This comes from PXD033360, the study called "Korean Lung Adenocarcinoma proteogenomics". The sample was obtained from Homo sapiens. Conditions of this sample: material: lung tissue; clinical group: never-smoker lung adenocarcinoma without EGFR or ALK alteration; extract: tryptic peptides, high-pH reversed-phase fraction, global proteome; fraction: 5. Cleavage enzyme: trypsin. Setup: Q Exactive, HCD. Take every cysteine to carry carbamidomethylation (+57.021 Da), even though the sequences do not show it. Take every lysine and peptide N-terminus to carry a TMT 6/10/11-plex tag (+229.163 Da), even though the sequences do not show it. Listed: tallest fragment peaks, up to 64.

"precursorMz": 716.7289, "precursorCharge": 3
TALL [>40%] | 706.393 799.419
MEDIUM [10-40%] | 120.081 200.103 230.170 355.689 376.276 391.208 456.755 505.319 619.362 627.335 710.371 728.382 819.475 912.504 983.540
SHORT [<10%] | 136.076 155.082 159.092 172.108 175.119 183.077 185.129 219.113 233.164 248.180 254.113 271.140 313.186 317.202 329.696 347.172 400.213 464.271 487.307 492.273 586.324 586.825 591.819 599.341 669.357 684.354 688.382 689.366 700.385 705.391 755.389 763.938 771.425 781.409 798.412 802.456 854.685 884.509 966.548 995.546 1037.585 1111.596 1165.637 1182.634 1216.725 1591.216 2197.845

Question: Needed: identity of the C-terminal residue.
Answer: Lysine, i.e. K.

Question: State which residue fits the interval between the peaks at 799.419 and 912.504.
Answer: gap=113.085; residue=leucine or isoleucine (L/I); residue mass=113.084

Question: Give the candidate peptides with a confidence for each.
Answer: SFYTAIAQAFLSNEK
Certainty: 0.99

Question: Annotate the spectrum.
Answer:
* 799.419 = b5
* 706.393 = y4
* 912.504 = b6
* 376.276 = y1
* 728.382 = b4
* 230.170 = whole tag
* 710.371 = b4-H2O
* 619.362 = y3
* 983.540 = b7
* 819.475 = y5
* 120.081 = immonium F
* 200.103 = int AQ
* 505.319 = y2
* 627.335 = b3
* 781.409 = b5-H2O
* 966.548 = y6
* 464.271 = b2
* 1111.596 = b8
* 271.140 = int AQA
* 689.366 = y4-NH3
* 771.425 = a5
* 317.202 = b1
* 185.129 = int AI
* 688.382 = y4-H2O
* 1037.585 = y7
* 1182.634 = b9
* 802.456 = y5-NH3
* 884.509 = a6
* 313.186 = int IAQ
* 172.108 = int AQ-CO
* 700.385 = a4
* 487.307 = y2-H2O
* 219.113 = int AF
* 599.341 = a3
* 136.076 = immonium Y
* 1165.637 = y8
* 347.172 = int QAF

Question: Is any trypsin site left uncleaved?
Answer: It has none.

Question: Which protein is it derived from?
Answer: E3 ubiquitin-protein ligase UBR5 (UBR5, O95071), residues 2294 to 2308.

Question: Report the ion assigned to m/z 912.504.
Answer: m/z 912.504 is labelled b6, which refers to the first 6 residues (SFYTAI), charge 1+.

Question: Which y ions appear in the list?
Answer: y1, y2, y3, y4, y5, y6, y7 and y8.